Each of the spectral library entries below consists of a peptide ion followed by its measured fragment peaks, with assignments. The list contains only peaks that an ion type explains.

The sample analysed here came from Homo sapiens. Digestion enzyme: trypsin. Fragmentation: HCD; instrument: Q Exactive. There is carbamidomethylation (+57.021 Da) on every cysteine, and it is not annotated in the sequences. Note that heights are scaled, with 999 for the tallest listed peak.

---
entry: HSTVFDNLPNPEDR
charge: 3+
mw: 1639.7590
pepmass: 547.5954
x: [120.081, 175.119, 727.341, 212.103, 516.243, 801.354, 290.147, 184.108, 230.078, 225.098, 630.281, 425.217, 308.136, 158.093, 499.217, 572.288, 157.108, 263.104, 687.309, 201.123, 377.149, 183.114]
intensity: [999, 639, 452, 258, 216, 148, 136, 133, 107, 101, 92, 86, 84, 84, 60, 59, 57, 53, 49, 39, 38, 38]
ion: ["Imm-F", "y1", "y6", "int. PN", "y4", "b7", "y2", "int. PN-CO", "int. DN", "b2", "y5", "b4", "b3-H2O", "y1-NH3", "y4-NH3", "b5", "y1-H2O", "int. FD", "b6", "int. TV", "int. FDN", "int. TV-H2O"]
Est. probability: 0.99